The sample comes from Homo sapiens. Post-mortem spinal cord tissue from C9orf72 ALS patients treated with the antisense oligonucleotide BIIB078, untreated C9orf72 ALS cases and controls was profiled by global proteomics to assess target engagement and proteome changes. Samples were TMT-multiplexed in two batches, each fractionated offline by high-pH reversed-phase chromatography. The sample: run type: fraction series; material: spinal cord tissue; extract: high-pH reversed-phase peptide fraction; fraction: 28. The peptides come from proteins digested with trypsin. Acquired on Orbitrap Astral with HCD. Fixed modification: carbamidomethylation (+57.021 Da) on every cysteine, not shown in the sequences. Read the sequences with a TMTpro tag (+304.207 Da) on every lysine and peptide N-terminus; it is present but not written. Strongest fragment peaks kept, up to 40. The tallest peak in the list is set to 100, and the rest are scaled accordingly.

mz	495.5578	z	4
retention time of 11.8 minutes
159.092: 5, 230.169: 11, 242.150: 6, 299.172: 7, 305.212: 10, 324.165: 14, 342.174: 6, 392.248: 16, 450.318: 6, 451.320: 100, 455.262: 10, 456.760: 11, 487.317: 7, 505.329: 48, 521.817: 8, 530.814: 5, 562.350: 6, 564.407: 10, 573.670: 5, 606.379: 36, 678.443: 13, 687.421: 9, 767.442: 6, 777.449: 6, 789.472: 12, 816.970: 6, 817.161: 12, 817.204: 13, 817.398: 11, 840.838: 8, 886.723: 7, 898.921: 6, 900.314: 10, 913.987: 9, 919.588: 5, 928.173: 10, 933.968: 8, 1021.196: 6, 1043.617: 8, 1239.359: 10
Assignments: 242.15 int(LQ), 305.21 intact tag, 324.17 int(PSR(cit)-18), 342.17 int(PSR(cit)), 392.25 b1, 451.32 y1, 455.26 int(PSR(cit)I), 487.32 b2-18, 505.33 b2, 521.82 b7-18^2, 530.81 b7^2, 564.41 y2, 606.38 b3, 678.44 y3, 687.42 y9^2, 789.47 y4-17, 919.59 y5, 1043.62 b7-17
Peptide candidates:
#1 SITPSR(cit)ILQNIK	65%
Precursor neutral mass: 1978.202 Da